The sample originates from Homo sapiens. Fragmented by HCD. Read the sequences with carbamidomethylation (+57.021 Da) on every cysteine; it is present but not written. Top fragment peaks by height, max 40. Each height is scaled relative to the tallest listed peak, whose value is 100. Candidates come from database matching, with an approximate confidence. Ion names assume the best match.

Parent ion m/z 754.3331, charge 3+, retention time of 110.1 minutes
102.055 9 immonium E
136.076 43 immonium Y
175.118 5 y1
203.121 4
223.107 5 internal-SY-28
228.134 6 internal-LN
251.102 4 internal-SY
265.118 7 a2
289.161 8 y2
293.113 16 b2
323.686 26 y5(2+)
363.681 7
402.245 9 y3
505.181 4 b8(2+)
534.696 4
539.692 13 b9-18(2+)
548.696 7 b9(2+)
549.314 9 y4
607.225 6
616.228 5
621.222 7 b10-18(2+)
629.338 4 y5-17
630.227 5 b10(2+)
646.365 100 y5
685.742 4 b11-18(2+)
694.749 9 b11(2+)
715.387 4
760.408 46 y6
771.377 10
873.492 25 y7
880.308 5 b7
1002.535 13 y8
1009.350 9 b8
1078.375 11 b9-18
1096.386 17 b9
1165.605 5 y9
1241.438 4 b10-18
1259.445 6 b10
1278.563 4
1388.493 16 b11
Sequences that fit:
  YESHESM[Oxidation]ESYELNPFINR (firm)
PTMs: oxidation on M7 | Chemical formula: C98H141N25O35S | Calculated monoisotopic mass: 2259.9743 Da | Precursor error: +1.4 ppm | Explained intensity: 91% | Cleavages seen: 12 of 17 | From protein: Matrix Gla protein (MGP, P08493) | Protein's organism: Homo sapiens | Neutral mass: 2259.977 Da